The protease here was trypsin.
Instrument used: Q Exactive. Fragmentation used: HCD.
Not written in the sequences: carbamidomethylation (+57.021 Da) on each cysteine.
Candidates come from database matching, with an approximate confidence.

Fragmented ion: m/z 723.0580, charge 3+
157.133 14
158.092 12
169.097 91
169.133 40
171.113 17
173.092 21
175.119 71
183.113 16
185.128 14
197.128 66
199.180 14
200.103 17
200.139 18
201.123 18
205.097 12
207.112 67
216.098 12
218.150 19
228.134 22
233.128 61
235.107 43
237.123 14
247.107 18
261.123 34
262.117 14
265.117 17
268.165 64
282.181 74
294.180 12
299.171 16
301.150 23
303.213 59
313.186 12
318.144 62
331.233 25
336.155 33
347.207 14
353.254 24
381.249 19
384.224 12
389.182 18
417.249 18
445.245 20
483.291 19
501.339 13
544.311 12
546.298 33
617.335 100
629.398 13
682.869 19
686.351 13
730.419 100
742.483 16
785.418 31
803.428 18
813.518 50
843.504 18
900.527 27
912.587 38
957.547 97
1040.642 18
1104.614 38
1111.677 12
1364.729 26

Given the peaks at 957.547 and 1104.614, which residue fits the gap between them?
Delta = 147.067; match: phenylalanine (F) (residue mass 147.068).

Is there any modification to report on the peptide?
None.

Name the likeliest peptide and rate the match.
VPALYTASPYFGGIIANEKR
Match confidence: 99%

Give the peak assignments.
mz,ion
157.133,int(AL-CO)
158.092,y1-NH3
169.097,int(PA)
169.133,a2
171.113,int(GI)
173.092,int(TA)
175.119,y1
185.128,int(AL)
197.128,b2
205.097,int(FG)
228.134,int(GGI)
233.128,int(PY-CO)
237.123,int(YT-CO)
247.107,int(YT-H2O)
261.123,int(PY)
262.117,int(FGG)
265.117,int(YT)
268.165,b3
282.181,int(PAL)
299.171,int(IAN)
303.213,y2
318.144,int(YTA-H2O)
336.155,int(YTA)
353.254,a4
381.249,b4
445.245,int(PALY)
544.311,b5
546.298,y4
617.335,y5
682.869,y12^2+
730.419,y6
785.418,b8-H2O
803.428,b8
843.504,y7
900.527,y8
957.547,y9
1104.614,y10
1364.729,y12

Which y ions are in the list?
y1, y2, y4, y5, y6, y7, y8, y9, y10 and y12.

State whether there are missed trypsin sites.
1; cleavage was missed after K19.